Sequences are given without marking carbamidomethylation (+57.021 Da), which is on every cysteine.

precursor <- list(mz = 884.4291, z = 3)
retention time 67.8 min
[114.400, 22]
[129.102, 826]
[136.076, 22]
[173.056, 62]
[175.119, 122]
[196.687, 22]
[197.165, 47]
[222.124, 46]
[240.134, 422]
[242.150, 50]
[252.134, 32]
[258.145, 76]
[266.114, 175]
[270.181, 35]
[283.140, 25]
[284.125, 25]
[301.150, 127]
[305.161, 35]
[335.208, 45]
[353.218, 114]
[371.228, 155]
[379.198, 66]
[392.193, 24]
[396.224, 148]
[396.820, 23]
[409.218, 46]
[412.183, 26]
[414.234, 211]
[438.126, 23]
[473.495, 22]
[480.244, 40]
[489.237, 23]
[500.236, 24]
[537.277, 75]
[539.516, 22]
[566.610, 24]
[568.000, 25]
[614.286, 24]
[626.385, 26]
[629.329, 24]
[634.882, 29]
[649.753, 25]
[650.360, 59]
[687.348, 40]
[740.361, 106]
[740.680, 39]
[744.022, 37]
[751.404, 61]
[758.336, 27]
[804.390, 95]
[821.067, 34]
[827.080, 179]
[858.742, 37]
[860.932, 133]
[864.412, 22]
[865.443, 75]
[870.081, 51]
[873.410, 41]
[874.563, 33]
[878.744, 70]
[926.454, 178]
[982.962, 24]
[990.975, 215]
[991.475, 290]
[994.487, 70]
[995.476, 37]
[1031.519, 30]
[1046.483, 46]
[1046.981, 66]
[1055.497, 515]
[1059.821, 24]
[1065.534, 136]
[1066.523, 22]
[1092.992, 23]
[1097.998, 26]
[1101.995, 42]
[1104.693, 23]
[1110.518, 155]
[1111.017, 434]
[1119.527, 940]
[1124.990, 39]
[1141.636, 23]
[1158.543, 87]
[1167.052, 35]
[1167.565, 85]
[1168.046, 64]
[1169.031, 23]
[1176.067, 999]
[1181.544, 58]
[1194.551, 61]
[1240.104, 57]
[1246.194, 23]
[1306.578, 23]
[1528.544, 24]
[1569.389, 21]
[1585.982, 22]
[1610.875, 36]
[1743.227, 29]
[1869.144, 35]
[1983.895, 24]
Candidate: [Carbamyl]-EKLQEEMLQREEAENTLQSFR, 98%
Elemental formula: C110H179N33O41S; Error: -0.1 ppm; Organism: Homo sapiens; Residues whose order the peaks leave open: R10-E12, S19-F20
Ion assignments: 173.056 is b1; 175.119 is y1; 242.150 is LQ internal; 283.140 is b2-H2O; 284.125 is b2-NH3; 301.150 is b2; 305.161 is y2-NH3; 392.193 is y3-NH3; 396.224 is b3-H2O; 409.218 is y3; 414.234 is b3; 489.237 is y8-NH3 2+; 500.236 is LQEE internal; 537.277 is y4; 650.360 is y5; 740.361 is y12 2+; 751.404 is y6; 804.390 is y13 2+; 827.080 is y20 3+; 860.932 is y14 2+; 865.443 is y7; 878.744 is parent-NH3 3+; 926.454 is y15 2+; 990.975 is y16 2+; 991.475 is y16 2+ M+1; 994.487 is y8; 1046.483 is y17-H2O 2+; 1046.981 is y17-NH3 2+; 1055.497 is y17 2+; 1065.534 is y9; 1110.518 is y18-H2O 2+; 1111.017 is y18-NH3 2+; 1119.527 is y18 2+; 1167.052 is y19-H2O 2+; 1167.565 is y19-NH3 2+; 1176.067 is y19 2+; 1240.104 is y20 2+; 1306.578 is y11-NH3; 1983.895 is b16-H2O

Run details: Source organism: Homo sapiens. Sample details: clinical group: histologically normal; time: adult; material: spinal cord; extract: basic reversed-phase peptide fractionation; method: basic reversed-phase fractionation, LTQ Orbitrap Elite; fraction: 02. The digest was prepared with trypsin. Dissociation method: HCD.